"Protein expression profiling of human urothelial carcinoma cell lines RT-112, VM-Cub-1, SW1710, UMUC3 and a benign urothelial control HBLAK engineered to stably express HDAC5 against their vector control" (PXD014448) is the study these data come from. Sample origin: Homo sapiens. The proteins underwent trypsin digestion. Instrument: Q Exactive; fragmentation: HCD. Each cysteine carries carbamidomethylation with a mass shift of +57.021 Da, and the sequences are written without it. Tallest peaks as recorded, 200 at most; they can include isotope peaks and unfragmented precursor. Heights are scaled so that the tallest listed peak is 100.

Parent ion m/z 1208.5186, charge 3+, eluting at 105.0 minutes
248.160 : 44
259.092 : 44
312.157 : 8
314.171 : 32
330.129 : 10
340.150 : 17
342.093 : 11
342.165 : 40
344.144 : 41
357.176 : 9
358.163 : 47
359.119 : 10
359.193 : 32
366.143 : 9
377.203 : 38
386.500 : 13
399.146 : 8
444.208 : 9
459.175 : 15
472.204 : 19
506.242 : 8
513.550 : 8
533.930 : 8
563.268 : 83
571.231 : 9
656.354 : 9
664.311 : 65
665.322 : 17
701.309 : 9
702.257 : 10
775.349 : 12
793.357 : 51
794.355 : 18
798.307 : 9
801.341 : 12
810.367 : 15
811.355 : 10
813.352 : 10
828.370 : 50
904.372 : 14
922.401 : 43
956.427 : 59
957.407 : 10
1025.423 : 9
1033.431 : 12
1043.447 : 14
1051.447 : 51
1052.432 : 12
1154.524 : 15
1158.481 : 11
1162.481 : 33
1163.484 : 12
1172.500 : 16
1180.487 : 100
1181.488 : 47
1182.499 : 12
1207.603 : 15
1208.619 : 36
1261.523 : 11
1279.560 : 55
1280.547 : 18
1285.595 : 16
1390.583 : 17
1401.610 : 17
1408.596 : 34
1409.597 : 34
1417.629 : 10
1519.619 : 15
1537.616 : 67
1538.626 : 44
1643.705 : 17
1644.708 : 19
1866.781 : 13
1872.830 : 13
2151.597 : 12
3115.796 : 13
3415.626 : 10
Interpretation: ADIDNK[Carbamyl]EQSELDQDLDDVEEVEEEETGEETK
Chance of being right: 40%
Neutral mass: 3622.534 Da
Annotated peaks:
* 248.16 = y2
* 259.09 = internal EE
* 330.13 = internal DDV
* 340.15 = internal ELD-H2O
* 344.14 = internal DID
* 357.18 = internal LDQ
* 358.16 = internal ELD
* 359.12 = internal DQD
* 359.19 = y3-H2O
* 377.20 = y3
* 459.18 = internal DLDD
* 472.20 = internal LDQD
* 506.24 = y4
* 563.27 = y5
* 664.31 = y6
* 701.31 = b12++
* 775.35 = y7-H2O
* 793.36 = y7
* 794.36 = y7 M+1
* 811.36 = b7-H2O
* 904.37 = y8-H2O
* 922.40 = y8
* 1033.43 = y9-H2O
* 1051.45 = y9
* 1162.48 = y10-H2O
* 1163.48 = y10-H2O M+1
* 1180.49 = y10
* 1181.49 = y10 M+1
* 1182.50 = y10 M+2
* 1261.52 = y11-H2O
* 1279.56 = y11
* 1390.58 = y12-H2O
* 1401.61 = b12
* 1408.60 = y12
* 1409.60 = y12 M+1
* 1519.62 = y13-H2O
* 1537.62 = y13
* 1538.63 = y13 M+1
* 1644.71 = b14
* 1866.78 = y16
* 1872.83 = b16